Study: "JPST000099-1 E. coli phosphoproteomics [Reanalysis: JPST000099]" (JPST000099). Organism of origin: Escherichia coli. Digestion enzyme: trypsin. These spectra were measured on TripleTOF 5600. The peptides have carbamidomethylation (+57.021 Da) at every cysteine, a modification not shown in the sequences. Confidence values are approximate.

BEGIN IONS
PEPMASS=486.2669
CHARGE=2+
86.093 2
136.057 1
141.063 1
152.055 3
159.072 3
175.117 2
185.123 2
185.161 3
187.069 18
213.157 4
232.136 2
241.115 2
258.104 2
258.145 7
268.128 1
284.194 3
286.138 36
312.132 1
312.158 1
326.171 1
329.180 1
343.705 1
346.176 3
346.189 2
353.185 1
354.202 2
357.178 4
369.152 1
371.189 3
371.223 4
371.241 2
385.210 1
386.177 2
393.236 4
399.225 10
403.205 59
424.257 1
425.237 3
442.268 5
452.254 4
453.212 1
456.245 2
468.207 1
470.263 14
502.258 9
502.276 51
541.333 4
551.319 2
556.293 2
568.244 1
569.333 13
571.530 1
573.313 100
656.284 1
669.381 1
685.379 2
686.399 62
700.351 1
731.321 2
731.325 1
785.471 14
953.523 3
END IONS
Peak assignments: 175.117 (y1); 232.136 (y2); 346.189 (y3); 403.205 (y4); 502.276 (y5); 573.313 (y6); 686.399 (y7); 343.705 (y7^2); 785.471 (y8); 393.236 (y8^2); 187.069 (b2); 286.138 (b3); 399.225 (b4); 470.263 (b5); 569.333 (b6); 386.177 (y4-17); 556.293 (y6-17); 669.381 (y7-17); 268.128 (b3-18); 452.254 (b5-18); 551.319 (b6-18); 258.145 (a3); 442.268 (a5); 541.333 (a6)
ID: GEVLAVGNGR
Probability: 0.99
Chemical formula: C40H70N14O14
Theoretical neutral mass: 970.5196 Da
Precursor error: -0.4 ppm
Intensity explained: 84%
Bonds covered: 8 of 9
Protein match: Co-chaperonin GroES (groES, P0A6G1)